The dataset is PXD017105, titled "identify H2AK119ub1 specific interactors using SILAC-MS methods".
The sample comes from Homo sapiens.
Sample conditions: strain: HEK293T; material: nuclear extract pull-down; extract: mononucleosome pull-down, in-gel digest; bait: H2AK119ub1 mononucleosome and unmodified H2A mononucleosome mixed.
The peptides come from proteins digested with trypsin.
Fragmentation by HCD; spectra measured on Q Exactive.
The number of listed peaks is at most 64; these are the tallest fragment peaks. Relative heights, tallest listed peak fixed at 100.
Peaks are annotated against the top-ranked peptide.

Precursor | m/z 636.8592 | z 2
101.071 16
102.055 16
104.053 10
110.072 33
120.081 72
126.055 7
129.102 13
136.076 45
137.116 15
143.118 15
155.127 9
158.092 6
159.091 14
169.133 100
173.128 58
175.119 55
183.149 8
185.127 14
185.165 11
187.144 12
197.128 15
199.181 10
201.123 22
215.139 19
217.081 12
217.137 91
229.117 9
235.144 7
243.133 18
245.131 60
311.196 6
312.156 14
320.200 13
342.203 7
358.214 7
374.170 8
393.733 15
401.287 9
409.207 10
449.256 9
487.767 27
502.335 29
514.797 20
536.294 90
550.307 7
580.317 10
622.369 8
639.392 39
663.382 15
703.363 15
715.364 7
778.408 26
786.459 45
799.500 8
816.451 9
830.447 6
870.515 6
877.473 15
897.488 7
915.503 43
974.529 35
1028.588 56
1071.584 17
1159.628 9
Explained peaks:
y1 +R: 175.119
y3 +LL: 401.287
y4 +T: 502.335
y5 +H: 639.392
y5++: 320.200
y6 +F: 786.459
y6++: 393.733
y7 +E: 915.503
y8 +L: 1028.588
y8++: 514.797
y9 +M: 1159.628
y9++: 580.317
b2 +LM: 245.131
b3 +L: 358.214
y1-NH3: 158.092
y5-NH3: 622.369
y5-H2O++: 311.196
y7-H2O: 897.488
a2: 217.137
internal TL-CO: 187.144
internal TL-H2O: 197.128
internal TL: 215.139
internal LE: 243.133
immonium E: 102.055
immonium M: 104.053
immonium H: 110.072
immonium F: 120.081
Possible peptides:
* LMLEFHTLLR, probability 0.99
Formula: C59H97N15O14S | Matched intensity: 50% | Source protein: TATA box-binding protein-associated factor RNA polymerase I subunit A (TAF1A, Q15573) | Residues the ladder does not order: none